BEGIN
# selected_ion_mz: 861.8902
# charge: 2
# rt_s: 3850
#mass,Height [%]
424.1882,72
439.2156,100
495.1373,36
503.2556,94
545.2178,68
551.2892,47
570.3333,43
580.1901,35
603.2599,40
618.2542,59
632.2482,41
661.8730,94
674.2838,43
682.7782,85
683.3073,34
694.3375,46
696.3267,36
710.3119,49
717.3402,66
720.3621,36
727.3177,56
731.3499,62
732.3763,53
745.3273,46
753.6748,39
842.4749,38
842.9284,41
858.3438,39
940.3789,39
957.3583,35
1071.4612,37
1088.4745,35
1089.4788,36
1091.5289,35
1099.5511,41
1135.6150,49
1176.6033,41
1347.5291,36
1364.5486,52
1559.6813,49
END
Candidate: QSEEASIDDLM(+15.99)ELVQ
Confidence in the match: favoured
Measured neutral mass: 1721.766 Da
Labelled peaks: 503.2556: int(LM(+15.99)EL); 545.2178: b5+; 632.2482: b6+; 717.3402: a7+; 727.3177: b7-H2O+; 731.3499: y6-NH3+; 745.3273: b7+; 1071.4612: b10-NH3+; 1088.4745: b10+; 1089.4788: b10+ M+1; 1091.5289: y9+; 1347.5291: b12-NH3+; 1364.5486: b12+; 1559.6813: b14-NH3+

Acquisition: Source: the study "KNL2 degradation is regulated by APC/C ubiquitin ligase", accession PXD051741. The sample derives from Arabidopsis thaliana. GS-tagged KNL2 was affinity-purified on IgG magnetic beads from PSB-D cell extracts, separated by SDS-PAGE, and the gel lanes were sliced and digested in-gel with trypsin. Peptides were run on a C18 nanoLC coupled to a maXis plus UHR-QTOF with DDA and CID. Recorded for this sample: extract: IgG bead affinity purification, in-gel tryptic digest. Enzyme used for proteolysis: trypsin. Data were collected on maXis.